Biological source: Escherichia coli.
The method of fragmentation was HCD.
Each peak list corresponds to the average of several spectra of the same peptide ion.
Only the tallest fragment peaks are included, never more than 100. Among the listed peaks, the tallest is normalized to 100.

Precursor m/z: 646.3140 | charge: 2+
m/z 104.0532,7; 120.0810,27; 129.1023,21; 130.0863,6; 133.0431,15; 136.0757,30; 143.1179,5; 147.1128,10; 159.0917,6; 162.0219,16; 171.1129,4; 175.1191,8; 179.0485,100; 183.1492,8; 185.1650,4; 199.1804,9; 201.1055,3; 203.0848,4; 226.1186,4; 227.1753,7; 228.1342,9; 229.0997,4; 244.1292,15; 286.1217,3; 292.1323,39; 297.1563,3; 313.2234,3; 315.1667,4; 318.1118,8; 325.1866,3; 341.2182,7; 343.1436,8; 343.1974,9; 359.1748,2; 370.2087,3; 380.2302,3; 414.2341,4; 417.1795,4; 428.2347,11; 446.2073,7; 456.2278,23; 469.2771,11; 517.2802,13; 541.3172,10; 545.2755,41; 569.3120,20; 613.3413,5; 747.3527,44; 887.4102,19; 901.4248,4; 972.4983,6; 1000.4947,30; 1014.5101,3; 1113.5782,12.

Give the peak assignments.
y1+ at 179.0485, y2+ at 292.1323, y7+ at 747.3527, b2+ at 244.1292, b3+ at 315.1667, b4+ at 446.2073, b5+ at 545.2755, b9+ at 887.4102, b10+ at 1000.4947, b11+ at 1113.5782, b2-H2O+ at 226.1186, b3-H2O+ at 297.1563, a5+ at 517.2802, a10+ at 972.4983, internal-GL-CO at 143.1179, internal-GL at 171.1129, internal-LL-CO at 199.1804, internal-PM-CO at 201.1055, internal-AM at 203.0848, internal-LL at 227.1753, internal-GGL at 228.1342, internal-PM at 229.0997, internal-PMG at 286.1217, internal-DAM at 318.1118, internal-GGLL at 341.2182, internal-PMGG at 343.1436, internal-MGGL at 359.1748, internal-DAMV at 417.1795, internal-PMGGL at 456.2278, internal-PMGGLL at 569.3120, Imm-M at 104.0532, Imm-C(cam) at 133.0431

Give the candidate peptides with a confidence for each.
KDAMVPMGGLLC[Carbamidomethyl] (confident)

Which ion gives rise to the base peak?
The ion y1+ accounts for m/z 179.0485: the last residue (C), charge 1+.

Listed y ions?
y1, y2 and y7.

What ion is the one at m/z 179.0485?
The ion at m/z 179.0485 is y1+, corresponding to the last residue (C), charge 1+.

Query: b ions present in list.
b2, b3, b4, b5, b9, b10 and b11.